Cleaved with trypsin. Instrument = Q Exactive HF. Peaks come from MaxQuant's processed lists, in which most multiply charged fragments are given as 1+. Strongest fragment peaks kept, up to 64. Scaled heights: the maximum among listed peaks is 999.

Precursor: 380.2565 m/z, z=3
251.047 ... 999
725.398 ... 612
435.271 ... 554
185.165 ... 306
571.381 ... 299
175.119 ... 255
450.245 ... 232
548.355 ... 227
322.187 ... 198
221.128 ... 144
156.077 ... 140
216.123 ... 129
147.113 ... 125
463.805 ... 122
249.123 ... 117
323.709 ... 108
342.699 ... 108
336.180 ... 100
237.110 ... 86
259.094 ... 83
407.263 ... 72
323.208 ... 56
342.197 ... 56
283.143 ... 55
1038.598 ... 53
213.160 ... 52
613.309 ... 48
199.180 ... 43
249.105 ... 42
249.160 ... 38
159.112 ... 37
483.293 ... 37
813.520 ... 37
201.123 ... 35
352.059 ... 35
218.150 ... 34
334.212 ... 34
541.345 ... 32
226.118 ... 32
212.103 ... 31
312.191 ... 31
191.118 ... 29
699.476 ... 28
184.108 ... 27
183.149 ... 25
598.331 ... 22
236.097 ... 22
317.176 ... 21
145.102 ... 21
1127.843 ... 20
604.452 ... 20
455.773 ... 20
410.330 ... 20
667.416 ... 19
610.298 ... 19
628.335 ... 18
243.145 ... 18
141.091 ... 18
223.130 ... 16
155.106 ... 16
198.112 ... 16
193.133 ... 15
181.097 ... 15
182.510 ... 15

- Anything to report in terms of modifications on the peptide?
  Negative.

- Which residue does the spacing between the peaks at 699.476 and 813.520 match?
  Taking the difference yields 114.044, in agreement with asparagine (N), residue mass 114.043.

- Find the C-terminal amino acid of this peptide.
  Residue: lysine (K).

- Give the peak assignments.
  147.113 = y1; 571.381 = y5; 699.476 = y6; 813.520 = y7; 407.263 = y7++; 463.805 = y8++; 213.160 = b2; 185.165 = a2

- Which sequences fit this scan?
  LVLNKPTLLK (prob. 0.99)

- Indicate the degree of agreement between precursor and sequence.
  The calculated m/z equals 380.2568; accordingly, the error equals -0.8 ppm.

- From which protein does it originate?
  DBF4-type zinc finger-containing protein 2 homolog (Zdbf2, Q5SS00), residues 335 to 344.

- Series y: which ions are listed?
  y1, y5, y6, y7 and y8.